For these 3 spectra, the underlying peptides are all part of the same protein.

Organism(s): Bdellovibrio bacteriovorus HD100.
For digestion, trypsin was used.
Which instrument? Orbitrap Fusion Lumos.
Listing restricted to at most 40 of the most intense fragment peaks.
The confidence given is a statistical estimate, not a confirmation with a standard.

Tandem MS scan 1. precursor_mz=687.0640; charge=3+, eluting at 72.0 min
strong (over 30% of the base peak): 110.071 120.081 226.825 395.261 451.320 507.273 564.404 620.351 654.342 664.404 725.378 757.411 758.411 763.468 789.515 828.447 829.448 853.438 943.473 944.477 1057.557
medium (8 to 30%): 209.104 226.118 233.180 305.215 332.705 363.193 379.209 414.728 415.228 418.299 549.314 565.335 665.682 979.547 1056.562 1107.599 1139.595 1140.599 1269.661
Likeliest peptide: (+304.21)-LM(+15.99)VVSEQYPQLK(+304.21)
ID confidence: very high, 99%
Other possibilities: -
Assignments: {"intact tag": 305.215, "y4^2+": 395.261, "b1": 418.299, "y1": 451.320, "y2": 564.404, "b2": 565.335, "b3": 664.404, "b4": 763.468, "y4": 789.515, "b6": 979.547, "b7": 1107.599}
Likely also present: (+304.21)-SDFAQM(+15.99)LDAHANFLR (3+), giving b2 507.273, y4 549.314, y5 620.351, b3 654.342, b4 725.378, y6 757.411, y7 828.447, b5 853.438, y8 943.473, y9 1056.562

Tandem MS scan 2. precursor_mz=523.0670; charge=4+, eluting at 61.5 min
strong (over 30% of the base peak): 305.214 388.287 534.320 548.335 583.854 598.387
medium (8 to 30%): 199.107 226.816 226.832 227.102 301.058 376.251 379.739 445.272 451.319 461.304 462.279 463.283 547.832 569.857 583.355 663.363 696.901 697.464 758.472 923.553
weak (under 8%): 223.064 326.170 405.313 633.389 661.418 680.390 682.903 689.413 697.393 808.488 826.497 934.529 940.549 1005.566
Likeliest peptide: (+304.21)-ASAEK(+304.21)APEVK(+304.21)F
ID confidence: very high, 99%
Other possibilities: -
Assignments: {"int(PE-CO)": 199.107, "int(PE)": 227.102, "intact tag": 305.214, "int(PEV)": 326.170, "b1": 376.251, "b2-H2O": 445.272, "y5^2+": 462.279, "b2": 463.283, "b3": 534.320, "b5^2+": 548.335, "b6^2+": 583.854, "y2": 598.387, "int(AEK(+304.21))": 633.389, "int(EVK(+304.21))": 661.418, "b4": 663.363, "b8^2+": 696.901, "int(PEVK(+304.21))": 758.472, "y4-H2O": 808.488, "y4": 826.497, "y5": 923.553}

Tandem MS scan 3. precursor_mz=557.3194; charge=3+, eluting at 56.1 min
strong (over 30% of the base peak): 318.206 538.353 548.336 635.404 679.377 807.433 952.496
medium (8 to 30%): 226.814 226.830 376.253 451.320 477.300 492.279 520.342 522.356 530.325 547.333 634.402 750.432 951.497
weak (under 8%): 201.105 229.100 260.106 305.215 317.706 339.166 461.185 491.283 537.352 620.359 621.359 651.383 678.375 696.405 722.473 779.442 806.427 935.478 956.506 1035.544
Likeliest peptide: (+304.21)-ATAMQIDPSK(+304.21)
ID confidence: very high, 99%
Other possibilities: -
Assignments: {"int(MQ)": 260.106, "intact tag": 305.215, "y3^2+": 318.206, "b1": 376.253, "y1": 451.320, "b2": 477.300, "a3": 520.342, "b3-H2O": 530.325, "y2": 538.353, "b3": 548.336, "y3": 635.404, "a4": 651.383, "b4": 679.377, "y4": 750.432, "a5": 779.442, "b5": 807.433, "b7": 1035.544}

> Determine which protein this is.
Probable lipoprotein (lemA, Q6MNN7).

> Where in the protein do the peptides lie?
ATAMQIDPSK (77-86), LMVVSEQYPQLK (109-120), ASAEKAPEVKF (186-196).

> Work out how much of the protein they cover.
Out of 196 residues, 33; that is 17%.